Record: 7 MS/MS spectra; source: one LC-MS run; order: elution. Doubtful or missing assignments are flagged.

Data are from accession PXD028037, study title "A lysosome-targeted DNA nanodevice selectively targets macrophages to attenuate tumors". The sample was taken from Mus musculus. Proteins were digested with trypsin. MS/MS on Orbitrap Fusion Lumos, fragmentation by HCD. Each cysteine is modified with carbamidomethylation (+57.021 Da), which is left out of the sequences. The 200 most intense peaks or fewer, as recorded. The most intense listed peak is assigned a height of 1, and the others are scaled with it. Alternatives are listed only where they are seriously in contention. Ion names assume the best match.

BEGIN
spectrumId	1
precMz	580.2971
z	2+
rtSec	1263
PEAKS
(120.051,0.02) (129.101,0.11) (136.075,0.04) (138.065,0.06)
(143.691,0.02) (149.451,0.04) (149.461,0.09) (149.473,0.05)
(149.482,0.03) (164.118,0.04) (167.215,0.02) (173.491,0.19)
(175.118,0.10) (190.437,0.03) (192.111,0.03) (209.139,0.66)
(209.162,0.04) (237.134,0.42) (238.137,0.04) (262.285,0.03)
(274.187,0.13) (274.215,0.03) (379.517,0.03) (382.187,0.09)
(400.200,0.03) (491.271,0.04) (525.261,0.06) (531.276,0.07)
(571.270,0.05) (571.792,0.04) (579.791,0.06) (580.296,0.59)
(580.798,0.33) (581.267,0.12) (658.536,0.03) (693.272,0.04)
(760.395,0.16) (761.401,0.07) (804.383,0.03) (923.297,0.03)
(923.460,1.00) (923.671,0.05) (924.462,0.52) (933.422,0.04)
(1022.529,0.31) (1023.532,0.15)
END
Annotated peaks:
m/z 175.118: y1
m/z 274.187: y2
m/z 760.395: y6
m/z 923.460: y7
m/z 1022.529: y8
m/z 237.134: b2
m/z 400.200: b3
m/z 382.187: b3-H2O
m/z 209.139: a2
m/z 571.792: prec-NH3²⁺
m/z 580.296: prec²⁺
m/z 136.075: Y immonium
m/z 238.137: b2 iso1
m/z 580.798: prec²⁺ iso1
m/z 761.401: y6 iso1
m/z 924.462: y7 iso1
m/z 1023.532: y8 iso1
Best candidate: HVYTQQEVR
Reliability: high
Theoretical neutral mass: 1158.5782 Da | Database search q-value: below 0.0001

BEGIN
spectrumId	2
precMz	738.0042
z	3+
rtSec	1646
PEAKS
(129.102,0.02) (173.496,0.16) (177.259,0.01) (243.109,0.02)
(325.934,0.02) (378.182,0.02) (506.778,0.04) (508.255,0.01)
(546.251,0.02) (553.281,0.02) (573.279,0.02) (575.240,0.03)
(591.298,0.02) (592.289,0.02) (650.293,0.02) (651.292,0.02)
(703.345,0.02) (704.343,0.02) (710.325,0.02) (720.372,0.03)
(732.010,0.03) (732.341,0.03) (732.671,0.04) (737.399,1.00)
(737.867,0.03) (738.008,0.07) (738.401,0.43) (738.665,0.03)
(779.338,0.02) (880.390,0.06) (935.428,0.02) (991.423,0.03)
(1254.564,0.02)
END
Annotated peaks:
m/z 378.182: y3
m/z 650.293: y6
m/z 779.338: y7
m/z 880.390: y8
m/z 575.240: b5
m/z 703.345: b6
m/z 546.251: b9²⁺
m/z 129.102: y1-H2O
m/z 991.423: y9-NH3
m/z 732.010: prec-H2O³⁺
m/z 738.008: prec³⁺
m/z 651.292: y6 iso1
m/z 732.341: prec-H2O³⁺ iso1
m/z 732.671: prec-H2O³⁺ iso2
Best candidate: RSSEDKQEMLQTEGSQCAK
Reliability: fairly high
Theoretical neutral mass: 2210.9896 Da | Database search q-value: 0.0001

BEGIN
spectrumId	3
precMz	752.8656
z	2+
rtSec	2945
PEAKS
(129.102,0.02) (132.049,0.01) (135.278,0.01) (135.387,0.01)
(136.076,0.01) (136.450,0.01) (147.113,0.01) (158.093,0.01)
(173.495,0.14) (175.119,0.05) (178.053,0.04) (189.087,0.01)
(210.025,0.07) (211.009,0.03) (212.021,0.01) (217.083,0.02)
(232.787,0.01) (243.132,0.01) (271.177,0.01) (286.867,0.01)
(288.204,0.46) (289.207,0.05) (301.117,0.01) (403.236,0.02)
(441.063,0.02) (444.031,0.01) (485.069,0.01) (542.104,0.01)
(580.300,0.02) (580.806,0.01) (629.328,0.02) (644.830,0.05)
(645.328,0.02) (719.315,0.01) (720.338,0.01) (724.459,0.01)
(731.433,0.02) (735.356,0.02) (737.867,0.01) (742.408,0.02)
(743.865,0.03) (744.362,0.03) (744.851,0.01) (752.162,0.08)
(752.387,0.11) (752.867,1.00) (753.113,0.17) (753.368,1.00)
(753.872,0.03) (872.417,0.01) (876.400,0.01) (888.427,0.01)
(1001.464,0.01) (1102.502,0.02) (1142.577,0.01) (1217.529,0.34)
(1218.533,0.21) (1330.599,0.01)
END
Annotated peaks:
m/z 175.119: y1
m/z 288.204: y2
m/z 403.236: y3
m/z 629.328: y5
m/z 742.408: y6
m/z 580.300: y10²⁺
m/z 644.830: y11²⁺
m/z 217.083: b2
m/z 876.400: b8
m/z 1102.502: b10
m/z 1217.529: b11
m/z 1330.599: b12
m/z 158.093: y1-NH3
m/z 271.177: y2-NH3
m/z 1142.577: y10-NH3
m/z 189.087: a2
m/z 743.865: prec-H2O²⁺
m/z 744.362: prec-NH3²⁺
m/z 752.867: prec²⁺
m/z 289.207: y2 iso1
m/z 580.806: y10²⁺ iso1
m/z 645.328: y11²⁺ iso1
m/z 753.368: prec²⁺ iso1
m/z 753.872: prec²⁺ iso2
m/z 1218.533: b11 iso1
Best candidate: SEESSSRLPEDIR
Reliability: high
Theoretical neutral mass: 1503.7165 Da | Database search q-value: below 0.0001

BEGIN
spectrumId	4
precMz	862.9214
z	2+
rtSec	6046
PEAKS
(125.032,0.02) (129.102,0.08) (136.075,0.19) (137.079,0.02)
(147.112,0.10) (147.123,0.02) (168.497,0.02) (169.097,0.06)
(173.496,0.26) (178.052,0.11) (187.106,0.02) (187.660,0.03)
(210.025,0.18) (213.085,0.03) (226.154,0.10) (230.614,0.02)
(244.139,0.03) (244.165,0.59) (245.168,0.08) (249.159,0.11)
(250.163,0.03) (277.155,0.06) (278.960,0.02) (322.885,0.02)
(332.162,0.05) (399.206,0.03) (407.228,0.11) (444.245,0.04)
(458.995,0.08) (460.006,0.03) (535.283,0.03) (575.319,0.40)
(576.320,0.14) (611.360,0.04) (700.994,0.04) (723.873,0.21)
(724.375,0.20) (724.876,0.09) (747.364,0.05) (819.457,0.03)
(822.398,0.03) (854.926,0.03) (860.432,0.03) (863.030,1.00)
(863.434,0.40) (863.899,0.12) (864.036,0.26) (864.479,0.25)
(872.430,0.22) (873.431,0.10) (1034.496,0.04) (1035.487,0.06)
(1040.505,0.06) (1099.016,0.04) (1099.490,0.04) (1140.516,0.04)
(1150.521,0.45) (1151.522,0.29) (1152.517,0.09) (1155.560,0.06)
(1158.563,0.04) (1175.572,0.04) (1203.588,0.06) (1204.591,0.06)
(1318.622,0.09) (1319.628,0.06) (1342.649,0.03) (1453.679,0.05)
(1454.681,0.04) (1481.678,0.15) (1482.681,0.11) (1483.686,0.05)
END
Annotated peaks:
m/z 147.112: y1
m/z 244.165: y2
m/z 407.228: y3
m/z 575.319: y5
m/z 723.873: y12²⁺
m/z 1035.487: b8
m/z 1150.521: b9
m/z 1318.622: b11
m/z 1481.678: b12
m/z 129.102: y1-H2O
m/z 226.154: y2-H2O
m/z 1453.679: a12
m/z 169.097: PA internal
m/z 213.085: DP internal
m/z 332.162: PAY internal
m/z 136.075: Y immonium
m/z 137.079: Y immonium iso1
m/z 245.168: y2 iso1
m/z 576.320: y5 iso1
m/z 724.375: y12²⁺ iso1
m/z 724.876: y12²⁺ iso2
m/z 1151.522: b9 iso1
m/z 1152.517: b9 iso2
m/z 1319.628: b11 iso1
m/z 1454.681: a12 iso1
m/z 1482.681: b12 iso1
m/z 1483.686: b12 iso2
Best candidate: YDVRQELMDPAYPK
Reliability: fairly high
Theoretical neutral mass: 1723.8240 Da | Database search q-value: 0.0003

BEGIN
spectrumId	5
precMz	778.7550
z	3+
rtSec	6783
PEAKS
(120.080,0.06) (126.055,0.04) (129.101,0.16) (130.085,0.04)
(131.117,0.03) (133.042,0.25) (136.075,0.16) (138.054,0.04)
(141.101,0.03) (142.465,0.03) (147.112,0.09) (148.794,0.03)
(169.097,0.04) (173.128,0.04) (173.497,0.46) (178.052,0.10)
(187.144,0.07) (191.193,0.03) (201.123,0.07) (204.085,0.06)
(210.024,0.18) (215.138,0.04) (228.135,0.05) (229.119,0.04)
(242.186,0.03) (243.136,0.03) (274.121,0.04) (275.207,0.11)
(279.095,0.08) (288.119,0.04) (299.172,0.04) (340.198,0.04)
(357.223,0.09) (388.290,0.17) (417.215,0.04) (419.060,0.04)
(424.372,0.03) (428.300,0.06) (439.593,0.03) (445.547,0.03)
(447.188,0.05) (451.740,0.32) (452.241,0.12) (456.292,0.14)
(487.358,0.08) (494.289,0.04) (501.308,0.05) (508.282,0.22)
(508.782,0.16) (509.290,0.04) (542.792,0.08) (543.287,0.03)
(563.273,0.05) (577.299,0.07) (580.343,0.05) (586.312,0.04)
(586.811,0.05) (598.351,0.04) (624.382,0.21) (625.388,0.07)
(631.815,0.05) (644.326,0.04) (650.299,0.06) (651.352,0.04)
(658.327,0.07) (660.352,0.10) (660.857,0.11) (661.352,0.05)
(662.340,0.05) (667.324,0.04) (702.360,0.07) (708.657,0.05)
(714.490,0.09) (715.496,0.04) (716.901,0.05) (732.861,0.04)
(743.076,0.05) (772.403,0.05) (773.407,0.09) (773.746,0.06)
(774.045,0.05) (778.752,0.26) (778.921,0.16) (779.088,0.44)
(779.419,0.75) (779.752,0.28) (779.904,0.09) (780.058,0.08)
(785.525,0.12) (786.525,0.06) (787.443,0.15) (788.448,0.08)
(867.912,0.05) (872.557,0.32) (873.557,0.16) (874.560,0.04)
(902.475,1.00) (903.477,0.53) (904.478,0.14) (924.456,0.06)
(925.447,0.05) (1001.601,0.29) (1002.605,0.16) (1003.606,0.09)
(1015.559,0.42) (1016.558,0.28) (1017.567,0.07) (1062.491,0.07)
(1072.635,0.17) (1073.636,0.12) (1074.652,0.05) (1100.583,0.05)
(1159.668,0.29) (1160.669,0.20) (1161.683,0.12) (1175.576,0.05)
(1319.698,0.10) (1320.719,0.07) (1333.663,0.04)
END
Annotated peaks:
m/z 147.112: y1
m/z 275.207: y2
m/z 388.290: y3
m/z 487.358: y4
m/z 714.490: y6
m/z 785.525: y7
m/z 872.557: y8
m/z 1001.601: y9
m/z 501.308: y9²⁺
m/z 1072.635: y10
m/z 1159.668: y11
m/z 580.343: y11²⁺
m/z 1319.698: y12
m/z 660.352: y12²⁺
m/z 716.901: y13²⁺
m/z 201.123: b2
m/z 357.223: b3
m/z 456.292: b4
m/z 624.382: b6
m/z 787.443: b7
m/z 902.475: b8
m/z 451.740: b8²⁺
m/z 1015.559: b9
m/z 508.282: b9²⁺
m/z 1175.576: b10
m/z 631.815: b11²⁺
m/z 1333.663: b12
m/z 667.324: b12²⁺
m/z 867.912: b16²⁺
m/z 924.456: b17²⁺
m/z 129.101: y1-H2O
m/z 130.085: y1-NH3
m/z 651.352: y12-H2O²⁺
m/z 340.198: b3-NH3
m/z 658.327: b12-H2O²⁺
m/z 173.128: a2
m/z 428.300: a4
m/z 778.752: prec³⁺
m/z 141.101: PA-CO internal
m/z 169.097: PA internal
m/z 228.135: NL internal
m/z 229.119: DL internal
m/z 242.186: LK internal
m/z 274.121: LC internal
m/z 279.095: YD internal
m/z 288.119: SAE internal
m/z 299.172: ANL internal
m/z 447.188: PAYD internal
m/z 133.042: C(cam) immonium
m/z 136.075: Y immonium
m/z 452.241: b8²⁺ iso1
m/z 508.782: b9²⁺ iso1
m/z 625.388: b6 iso1
m/z 660.857: y12²⁺ iso1
m/z 661.352: y12²⁺ iso2
m/z 715.496: y6 iso1
m/z 779.088: prec³⁺ iso1
m/z 779.419: prec³⁺ iso2
m/z 779.752: prec³⁺ iso3
m/z 786.525: y7 iso1
m/z 788.448: b7 iso1
m/z 873.557: y8 iso1
m/z 874.560: y8 iso2
m/z 903.477: b8 iso1
m/z 904.478: b8 iso2
m/z 1002.605: y9 iso1
m/z 1003.606: y9 iso2
m/z 1016.558: b9 iso1
m/z 1017.567: b9 iso2
m/z 1073.636: y10 iso1
m/z 1160.669: y11 iso1
Best candidate: SLRVPAYDLCSAESANLVLKK
Reliability: high
Theoretical neutral mass: 2333.2413 Da | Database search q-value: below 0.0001

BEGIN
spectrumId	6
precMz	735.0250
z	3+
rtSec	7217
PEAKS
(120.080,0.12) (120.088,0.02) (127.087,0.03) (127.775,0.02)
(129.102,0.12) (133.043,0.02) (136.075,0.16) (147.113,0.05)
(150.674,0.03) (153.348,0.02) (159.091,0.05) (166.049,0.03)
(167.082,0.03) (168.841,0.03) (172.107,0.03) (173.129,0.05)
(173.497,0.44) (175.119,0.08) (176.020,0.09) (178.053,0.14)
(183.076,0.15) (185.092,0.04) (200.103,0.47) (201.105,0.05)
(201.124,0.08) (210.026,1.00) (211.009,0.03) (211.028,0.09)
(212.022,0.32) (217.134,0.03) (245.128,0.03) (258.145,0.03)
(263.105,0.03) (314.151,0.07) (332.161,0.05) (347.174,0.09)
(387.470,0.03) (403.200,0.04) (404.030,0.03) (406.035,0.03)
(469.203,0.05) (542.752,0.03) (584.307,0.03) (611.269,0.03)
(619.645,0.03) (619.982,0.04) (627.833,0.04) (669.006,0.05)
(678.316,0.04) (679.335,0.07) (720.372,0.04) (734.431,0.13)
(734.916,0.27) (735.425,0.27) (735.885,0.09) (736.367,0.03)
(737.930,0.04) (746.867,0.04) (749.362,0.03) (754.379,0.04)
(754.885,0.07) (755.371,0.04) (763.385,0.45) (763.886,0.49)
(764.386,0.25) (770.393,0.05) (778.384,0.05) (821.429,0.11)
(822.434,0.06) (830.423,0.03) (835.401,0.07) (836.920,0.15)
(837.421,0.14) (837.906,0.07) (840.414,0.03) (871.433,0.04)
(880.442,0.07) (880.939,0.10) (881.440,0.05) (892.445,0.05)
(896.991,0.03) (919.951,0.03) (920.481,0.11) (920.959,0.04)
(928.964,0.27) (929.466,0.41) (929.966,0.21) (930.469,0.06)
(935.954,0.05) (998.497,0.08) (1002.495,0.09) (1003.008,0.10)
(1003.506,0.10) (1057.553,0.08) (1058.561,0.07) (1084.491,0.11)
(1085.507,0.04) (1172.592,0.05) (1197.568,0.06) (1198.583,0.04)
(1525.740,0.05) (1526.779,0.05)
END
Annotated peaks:
m/z 175.119: y1
m/z 720.372: y6
m/z 821.429: y7
m/z 920.481: y8
m/z 1057.553: y9
m/z 1172.592: y10
m/z 679.335: y12²⁺
m/z 1525.740: y14
m/z 763.385: y14²⁺
m/z 836.920: y15²⁺
m/z 880.442: y16²⁺
m/z 928.964: y17²⁺
m/z 619.645: y17³⁺
m/z 1002.495: y18²⁺
m/z 200.103: b2
m/z 347.174: b3
m/z 678.316: b6
m/z 754.379: y14-H2O²⁺
m/z 871.433: y16-H2O²⁺
m/z 919.951: y17-H2O²⁺
m/z 183.076: b2-NH3
m/z 172.107: a2
m/z 314.151: FPS-H2O internal
m/z 332.161: FPS internal
m/z 403.200: SFPA internal
m/z 120.080: F immonium
m/z 201.105: b2 iso1
m/z 619.982: y17³⁺ iso1
m/z 754.885: y14-H2O²⁺ iso1
m/z 763.886: y14²⁺ iso1
m/z 764.386: y14²⁺ iso2
m/z 822.434: y7 iso1
m/z 837.421: y15²⁺ iso1
m/z 880.939: y16²⁺ iso1
m/z 881.440: y16²⁺ iso2
m/z 929.466: y17²⁺ iso1
m/z 929.966: y17²⁺ iso2
m/z 930.469: y17²⁺ iso3
m/z 1058.561: y9 iso1
Best candidate: AQFPSFPAGQDHVTVEMSVR
Reliability: high
Theoretical neutral mass: 2202.0528 Da | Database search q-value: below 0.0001

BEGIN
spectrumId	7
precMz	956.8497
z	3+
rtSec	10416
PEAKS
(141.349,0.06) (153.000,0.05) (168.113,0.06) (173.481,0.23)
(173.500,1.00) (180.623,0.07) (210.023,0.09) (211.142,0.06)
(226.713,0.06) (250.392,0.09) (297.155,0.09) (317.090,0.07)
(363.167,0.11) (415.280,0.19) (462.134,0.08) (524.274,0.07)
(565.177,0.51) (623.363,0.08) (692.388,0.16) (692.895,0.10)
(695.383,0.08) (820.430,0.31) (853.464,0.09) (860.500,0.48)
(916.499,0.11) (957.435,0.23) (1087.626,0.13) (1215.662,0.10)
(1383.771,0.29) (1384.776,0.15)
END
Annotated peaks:
m/z 860.500: y7
m/z 1087.626: y10
m/z 1383.771: y13
m/z 692.388: y13²⁺
m/z 363.167: b3
m/z 916.499: b8
m/z 297.155: QAP internal
m/z 692.895: y13²⁺ iso1
m/z 1384.776: y13 iso1
Best candidate: SFQLQLQAPSGNTIPAQGGLPITQVFR
Reliability: low